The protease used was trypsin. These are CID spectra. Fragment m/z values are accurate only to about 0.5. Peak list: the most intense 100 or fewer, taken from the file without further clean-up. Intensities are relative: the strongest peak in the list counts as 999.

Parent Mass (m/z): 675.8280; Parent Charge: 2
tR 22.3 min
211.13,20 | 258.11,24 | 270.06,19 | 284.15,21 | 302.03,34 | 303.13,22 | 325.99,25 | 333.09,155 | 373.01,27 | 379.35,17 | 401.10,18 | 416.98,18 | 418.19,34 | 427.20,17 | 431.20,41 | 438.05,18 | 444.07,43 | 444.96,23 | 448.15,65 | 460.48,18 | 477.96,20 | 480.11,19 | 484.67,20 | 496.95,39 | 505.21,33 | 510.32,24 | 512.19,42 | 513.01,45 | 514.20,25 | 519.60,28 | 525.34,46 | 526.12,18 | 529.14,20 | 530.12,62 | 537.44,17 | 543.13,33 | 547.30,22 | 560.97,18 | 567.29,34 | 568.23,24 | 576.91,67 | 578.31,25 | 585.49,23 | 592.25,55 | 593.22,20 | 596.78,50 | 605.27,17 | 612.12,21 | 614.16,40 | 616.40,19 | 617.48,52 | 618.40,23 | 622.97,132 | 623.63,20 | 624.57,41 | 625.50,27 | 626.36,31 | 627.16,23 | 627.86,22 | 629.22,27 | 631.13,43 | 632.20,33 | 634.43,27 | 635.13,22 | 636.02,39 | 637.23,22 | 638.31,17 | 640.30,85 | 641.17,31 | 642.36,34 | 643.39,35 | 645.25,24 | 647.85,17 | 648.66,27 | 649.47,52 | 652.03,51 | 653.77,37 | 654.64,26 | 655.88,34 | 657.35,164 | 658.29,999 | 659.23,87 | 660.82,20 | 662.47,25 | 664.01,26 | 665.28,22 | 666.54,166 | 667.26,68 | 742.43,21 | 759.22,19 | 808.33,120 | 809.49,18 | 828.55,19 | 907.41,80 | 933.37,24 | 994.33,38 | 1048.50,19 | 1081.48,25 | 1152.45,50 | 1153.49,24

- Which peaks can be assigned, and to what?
  y3 303.13 | y4 418.19 | y5 505.21 | y6 592.25 | y8 808.33 | y9 907.41 | y11 1081.48 | y12 1152.45 | b10 933.37 | b11 1048.50 | b6-H2O 525.34 | precursor-H2O++ 666.54 | y6 M+1 593.22 | y8 M+1 809.49 | y12 M+1 1153.49

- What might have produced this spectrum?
  - VVASSVESSSDAGR (very strong, 99%)

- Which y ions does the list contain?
  y3, y4, y5, y6, y8, y9, y11 and y12.

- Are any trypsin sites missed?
  The peptide contains none.